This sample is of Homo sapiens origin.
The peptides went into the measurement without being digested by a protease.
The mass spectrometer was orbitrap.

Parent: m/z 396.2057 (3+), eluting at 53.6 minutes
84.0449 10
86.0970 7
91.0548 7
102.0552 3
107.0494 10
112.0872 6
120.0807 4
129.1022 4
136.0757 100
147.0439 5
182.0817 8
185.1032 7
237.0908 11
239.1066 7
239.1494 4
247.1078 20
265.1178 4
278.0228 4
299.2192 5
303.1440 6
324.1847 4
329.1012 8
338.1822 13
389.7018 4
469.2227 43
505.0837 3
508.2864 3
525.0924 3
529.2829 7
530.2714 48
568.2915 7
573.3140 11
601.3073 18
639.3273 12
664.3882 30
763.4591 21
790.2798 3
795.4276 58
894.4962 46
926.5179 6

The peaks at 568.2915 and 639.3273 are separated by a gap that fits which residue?
The gap amounts to 71.0358; the matching residue is alanine (A) at residue mass 71.0371.

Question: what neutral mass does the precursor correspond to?
The m/z less the proton mass (1.00728), all multiplied by 3, is 1185.595 Da.

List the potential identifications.
EYVRAVYRM - 99%

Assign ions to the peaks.
84.04 → imm(E-H2O)
102.06 → a1
112.09 → imm(R-NH3)
136.08 → imm(Y)
265.12 → a2
389.70 → y6-NH3 2+
469.22 → y3
529.28 → y8 2+
530.27 → b4-H2O
568.29 → y4
601.31 → b5-H2O
639.33 → y5
795.43 → y6
894.50 → y7

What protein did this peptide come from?
Cytochrome P450 4V2 (CYP4V2, Q6ZWL3), residues 218 to 226.

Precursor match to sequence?
Compared with the calculated m/z (396.2061), the error amounts to -1.0 ppm.